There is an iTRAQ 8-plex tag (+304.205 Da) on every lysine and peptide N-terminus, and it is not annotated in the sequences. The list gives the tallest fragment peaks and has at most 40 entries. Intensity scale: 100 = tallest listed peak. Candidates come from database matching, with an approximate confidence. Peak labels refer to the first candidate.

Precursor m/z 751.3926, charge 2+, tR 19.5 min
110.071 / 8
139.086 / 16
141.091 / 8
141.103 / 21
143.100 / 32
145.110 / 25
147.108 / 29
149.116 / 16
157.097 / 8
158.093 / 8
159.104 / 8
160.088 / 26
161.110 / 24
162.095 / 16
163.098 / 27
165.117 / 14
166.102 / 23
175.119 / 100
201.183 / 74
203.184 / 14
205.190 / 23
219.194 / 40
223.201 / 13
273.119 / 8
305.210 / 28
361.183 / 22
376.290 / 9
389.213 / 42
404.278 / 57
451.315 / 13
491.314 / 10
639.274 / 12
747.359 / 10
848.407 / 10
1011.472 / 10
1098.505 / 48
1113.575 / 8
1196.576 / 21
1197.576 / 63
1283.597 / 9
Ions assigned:
mz,ion
158.093,y1-NH3
175.119,y1
273.119,y2-NH3
305.210,intact tag
376.290,a1
389.213,y3
404.278,b1
491.314,b2
747.359,y7
848.407,y8
1011.472,y9
1098.505,y10
1113.575,b8
Peptide: VSYTSVGDVDR
Match confidence: 0.99
Molecular formula: C57[13C]7H104N17[15N]O23; Theoretical neutral mass: 1500.7727 Da; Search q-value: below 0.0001; Neutral mass: 1500.771 Da

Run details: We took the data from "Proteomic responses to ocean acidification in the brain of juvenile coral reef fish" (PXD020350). This one is from Acanthochromis polyacanthus. The sample: material: whole brain; time: juvenile, 5 weeks old; extract: protein, tryptic peptides, SCX fractionated; mixed channels: control and elevated CO2 (short-term, long-term, inter-generational) for sensitive and tolerant parental phenotypes. The enzyme used for digestion was trypsin. Measured on Q Exactive HF.